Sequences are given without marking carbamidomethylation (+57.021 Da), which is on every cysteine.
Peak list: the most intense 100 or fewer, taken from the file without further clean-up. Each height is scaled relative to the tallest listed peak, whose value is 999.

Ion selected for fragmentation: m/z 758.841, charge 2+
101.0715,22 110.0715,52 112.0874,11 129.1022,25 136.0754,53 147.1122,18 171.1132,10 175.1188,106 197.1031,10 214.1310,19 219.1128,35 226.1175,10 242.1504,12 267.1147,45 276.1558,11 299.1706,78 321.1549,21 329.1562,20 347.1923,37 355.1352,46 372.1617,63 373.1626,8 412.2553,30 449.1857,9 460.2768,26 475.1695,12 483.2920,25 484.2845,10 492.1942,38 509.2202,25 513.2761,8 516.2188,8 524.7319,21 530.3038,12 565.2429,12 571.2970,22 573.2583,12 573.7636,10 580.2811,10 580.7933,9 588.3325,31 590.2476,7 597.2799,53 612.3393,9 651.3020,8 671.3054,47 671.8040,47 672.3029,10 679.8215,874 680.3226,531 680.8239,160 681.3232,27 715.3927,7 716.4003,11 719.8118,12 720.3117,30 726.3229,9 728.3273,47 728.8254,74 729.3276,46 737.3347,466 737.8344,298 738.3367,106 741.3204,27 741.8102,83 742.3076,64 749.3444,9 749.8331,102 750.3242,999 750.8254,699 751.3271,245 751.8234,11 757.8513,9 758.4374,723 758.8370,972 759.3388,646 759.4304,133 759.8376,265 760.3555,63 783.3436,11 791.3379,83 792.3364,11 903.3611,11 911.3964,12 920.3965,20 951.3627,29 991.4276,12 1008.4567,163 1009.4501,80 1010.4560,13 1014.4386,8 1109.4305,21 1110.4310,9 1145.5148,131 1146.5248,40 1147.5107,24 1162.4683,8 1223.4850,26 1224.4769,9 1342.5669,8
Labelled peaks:
mz,ion
175.1188,y1
597.2799,y4
726.3229,y5
783.3436,y6
911.3964,y7
1008.4567,y8
1145.5148,y9
573.2583,y9++
679.8215,y11++
372.1617,b3
509.2202,b4
920.3965,b8
524.7319,b9++
590.2476,b10++
1342.5669,b11
321.1549,y2-NH3
991.4276,y8-NH3
671.3054,y11-NH3++
355.1352,b3-NH3
492.1942,b4-NH3
903.3611,b8-NH3
516.2188,b9-NH3++
1162.4683,b10-NH3
749.8331,p-H2O++
750.3242,p-NH3++
758.8370,p++
214.1310,internal GR
226.1175,internal PQ
101.0715,Imm-Q
110.0715,Imm-H
112.0874,Imm-R-NH3
136.0754,Imm-Y
373.1626,b3 isotope
573.7636,y9++ isotope
671.8040,y11-NH3++ isotope
672.3029,y11-NH3++ 2nd isotope
680.3226,y11++ isotope
680.8239,y11++ 2nd isotope
681.3232,y11++ 3rd isotope
750.8254,p-NH3++ isotope
751.3271,p-NH3++ 2nd isotope
751.8234,p-NH3++ 3rd isotope
759.3388,p++ isotope
759.8376,p++ 2nd isotope
1146.5248,y9 isotope
Ranked matches:
1. [Carbamyl]-DGRHPQGEQMYR, probability 0.99
Modifications: carbamylation on the N-terminus
Calculated mass: 1515.6637 Da
Share of listed intensity explained: 69%
Cleavages seen: 10 of 11
Taxon: Homo sapiens
Measured neutral mass: 1515.667 Da
Order not shown by the fragments: G2-R3

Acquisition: Organism(s): Homo sapiens. Sample conditions: material: cell line; strain: SNU119. Digest: trypsin. Acquired with HCD fragmentation.